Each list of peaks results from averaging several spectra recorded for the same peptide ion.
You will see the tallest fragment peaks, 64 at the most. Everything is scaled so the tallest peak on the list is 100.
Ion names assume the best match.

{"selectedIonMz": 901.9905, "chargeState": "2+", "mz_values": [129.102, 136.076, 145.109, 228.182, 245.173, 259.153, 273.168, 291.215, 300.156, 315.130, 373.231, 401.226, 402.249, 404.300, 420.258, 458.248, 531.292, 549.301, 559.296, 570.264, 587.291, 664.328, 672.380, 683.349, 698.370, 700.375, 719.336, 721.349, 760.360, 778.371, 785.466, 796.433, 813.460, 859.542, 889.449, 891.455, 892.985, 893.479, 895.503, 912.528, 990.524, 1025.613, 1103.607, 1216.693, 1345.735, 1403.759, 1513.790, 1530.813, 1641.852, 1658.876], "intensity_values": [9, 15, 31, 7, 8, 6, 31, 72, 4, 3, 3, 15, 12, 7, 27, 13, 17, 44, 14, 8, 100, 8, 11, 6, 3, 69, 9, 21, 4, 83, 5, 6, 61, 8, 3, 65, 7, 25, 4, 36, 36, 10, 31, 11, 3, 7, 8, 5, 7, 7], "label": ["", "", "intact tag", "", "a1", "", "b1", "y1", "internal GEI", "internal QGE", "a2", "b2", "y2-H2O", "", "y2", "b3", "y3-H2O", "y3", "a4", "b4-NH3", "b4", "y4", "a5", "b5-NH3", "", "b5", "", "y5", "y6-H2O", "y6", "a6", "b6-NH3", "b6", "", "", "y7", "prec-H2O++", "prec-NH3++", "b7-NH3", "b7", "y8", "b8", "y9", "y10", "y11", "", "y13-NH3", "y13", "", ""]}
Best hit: [iTRAQ4plex]-QQGEILVIGGDEEK[iTRAQ4plex]
Confidence: 0.99
Runners-up: nothing close
Mods: an iTRAQ 4-plex tag on the N-terminus and an iTRAQ 4-plex tag on K14
Elemental formula: C72[13C]6H131N19[15N]2O27
Theoretical neutral mass: 1801.9665 Da
Matched intensity: 91%
Backbone bonds with an ion: 13 of 13
From protein: Eukaryotic translation initiation factor 2 subunit 1 (eIF2alpha, Q8IBH7)
Residues: 272-285
Organism: Plasmodium falciparum
Stretches of unproven order: none

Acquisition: The material is from Plasmodium falciparum. Which fragmentation method? HCD.